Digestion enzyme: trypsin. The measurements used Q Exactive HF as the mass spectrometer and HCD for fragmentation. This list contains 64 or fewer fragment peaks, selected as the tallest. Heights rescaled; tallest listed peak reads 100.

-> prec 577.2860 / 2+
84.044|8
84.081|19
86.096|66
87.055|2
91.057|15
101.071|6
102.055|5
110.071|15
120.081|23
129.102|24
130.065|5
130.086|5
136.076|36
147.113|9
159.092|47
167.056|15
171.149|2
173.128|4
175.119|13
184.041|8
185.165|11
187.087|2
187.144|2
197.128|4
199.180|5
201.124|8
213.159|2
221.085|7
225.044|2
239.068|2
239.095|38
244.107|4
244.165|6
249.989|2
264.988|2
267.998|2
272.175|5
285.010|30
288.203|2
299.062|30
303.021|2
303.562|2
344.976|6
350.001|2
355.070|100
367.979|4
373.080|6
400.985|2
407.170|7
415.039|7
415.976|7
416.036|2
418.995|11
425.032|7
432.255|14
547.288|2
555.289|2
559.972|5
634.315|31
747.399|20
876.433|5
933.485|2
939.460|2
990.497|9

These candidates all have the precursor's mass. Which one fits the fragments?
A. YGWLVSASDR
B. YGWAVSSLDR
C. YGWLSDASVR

The peptide is YGWLSDASVR (C).

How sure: 0.99
Identified fragments: 86.096 L/I immonium; 159.092 W immonium; 136.076 Y immonium; 634.315 y6+; 747.399 y7+; 432.255 y4+; 175.119 y1+; 990.497 y9+; 407.170 b3+; 547.288 y5+; 933.485 y8+